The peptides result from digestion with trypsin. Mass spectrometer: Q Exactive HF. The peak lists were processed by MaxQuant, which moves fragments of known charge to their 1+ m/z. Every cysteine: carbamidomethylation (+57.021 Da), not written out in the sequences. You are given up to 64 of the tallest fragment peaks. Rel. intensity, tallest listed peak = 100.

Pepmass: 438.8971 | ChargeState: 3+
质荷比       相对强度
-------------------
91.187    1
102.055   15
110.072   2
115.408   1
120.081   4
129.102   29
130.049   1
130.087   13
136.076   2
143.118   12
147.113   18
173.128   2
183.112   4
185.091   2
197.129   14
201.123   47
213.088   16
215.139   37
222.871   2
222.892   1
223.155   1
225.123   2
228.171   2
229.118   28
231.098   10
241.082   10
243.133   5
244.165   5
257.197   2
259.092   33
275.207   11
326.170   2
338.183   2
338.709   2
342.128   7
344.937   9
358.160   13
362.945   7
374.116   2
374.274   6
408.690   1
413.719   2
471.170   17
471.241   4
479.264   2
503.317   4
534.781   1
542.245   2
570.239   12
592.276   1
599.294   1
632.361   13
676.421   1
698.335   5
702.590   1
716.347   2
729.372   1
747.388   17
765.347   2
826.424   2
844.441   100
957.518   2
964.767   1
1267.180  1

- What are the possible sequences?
  1. VEELPDEEVKK	very strong, 99%

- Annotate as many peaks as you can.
  147.11	y1
275.21	y2
374.27	y3
503.32	y4
632.36	y5
747.39	y6
844.44	y7
957.52	y8
479.26	y8++
229.12	b2
358.16	b3
471.24	b4
129.10	y1-H2O
130.09	y1-NH3
257.20	y2-H2O
729.37	y6-H2O
826.42	y7-H2O
413.72	y7-H2O++
534.78	y9-H2O++
201.12	a2
185.09	int(PD-CO)
213.09	int(PD)
215.14	int(EL-CO)
225.12	int(EL-H2O)
228.17	int(VK)
231.10	int(EE-CO)
241.08	int(EE-H2O)
243.13	int(EL)
259.09	int(EE)
326.17	int(LPD)
342.13	int(PDE)
374.12	int(DEE)
471.17	int(PDEE)
570.24	int(PDEEV)
698.34	int(PDEEVK)
102.06	Imm-E

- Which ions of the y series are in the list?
  y1, y2, y3, y4, y5, y6, y7 and y8.

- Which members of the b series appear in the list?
  b2, b3 and b4.

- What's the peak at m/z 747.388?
  The peak at m/z 747.388 is the ion y6, which here means the last 6 residues (DEEVKK), charge 1+.

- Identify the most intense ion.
  The signal at m/z 844.441 is annotated y7: the last 7 residues (PDEEVKK), charge 1+.